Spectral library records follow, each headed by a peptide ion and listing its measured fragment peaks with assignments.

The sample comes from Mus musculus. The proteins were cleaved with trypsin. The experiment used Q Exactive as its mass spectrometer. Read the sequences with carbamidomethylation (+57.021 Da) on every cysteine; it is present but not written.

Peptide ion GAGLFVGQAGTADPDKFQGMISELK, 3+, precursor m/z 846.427
159.091 : 19
169.133 : 8
171.113 : 9 [GL internal]
173.092 : 23 [TA internal]
173.128 : 19 [IS-CO internal]
175.119 : 29
183.150 : 8
185.165 : 9
186.088 : 57 [b3]
187.143 : 10
197.128 : 27
199.180 : 19
201.123 : 17 [IS internal]
215.139 : 23
219.149 : 12
260.197 : 28 [y2]
262.151 : 10
271.176 : 76 [a4]
299.172 : 27 [b4]
318.181 : 9 [GLF internal]
342.183 : 9
387.200 : 9
401.221 : 8
413.286 : 11
416.180 : 9
418.247 : 35 [a5]
419.245 : 8
446.242 : 10 [b5]
476.270 : 32 [y4]
517.312 : 10
582.046 : 10
647.875 : 59
696.872 : 32 [y12^2]
697.364 : 20
759.406 : 9 [y7-H2O]
777.414 : 25 [y7]
804.378 : 9
818.676 : 9
840.420 : 17 [y15^2]
868.934 : 22 [y16^2]
869.428 : 29
888.480 : 17
904.447 : 30 [y17^2]
907.450 : 9
917.453 : 11
932.475 : 9
937.454 : 9
942.446 : 9
966.480 : 9
979.441 : 9
988.477 : 21 [y19-NH3^2]
996.490 : 9
996.991 : 100 [y19^2]
1046.535 : 55 [y20^2]
1047.021 : 50
1052.544 : 24 [y9]
1053.526 : 9
1120.059 : 36 [y21^2]
1149.537 : 10
1294.750 : 10
1392.709 : 69 [y12]
1507.742 : 27 [y13]
1737.828 : 9
1807.872 : 8 [y17]
Confidence: 99%

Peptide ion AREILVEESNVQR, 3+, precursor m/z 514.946
158.092 : 15 [y1-NH3]
159.076 : 11
173.128 : 11
175.119 : 99 [y1]
183.111 : 11
185.164 : 26
197.130 : 12
199.180 : 15
201.123 : 15
215.140 : 12
226.118 : 26
284.644 : 12
285.156 : 12
286.150 : 16 [y2-NH3]
327.203 : 15
349.860 : 14
413.541 : 26
470.276 : 15 [b4]
540.093 : 15
540.168 : 23
582.882 : 33
583.345 : 100
584.363 : 16
603.322 : 53 [y5]
649.827 : 18 [y11-NH3^2]
658.348 : 49 [y11^2]
664.345 : 21
732.363 : 28 [y6]
805.412 : 26
811.464 : 27 [b7]
861.405 : 45 [y7]
Confidence: 99%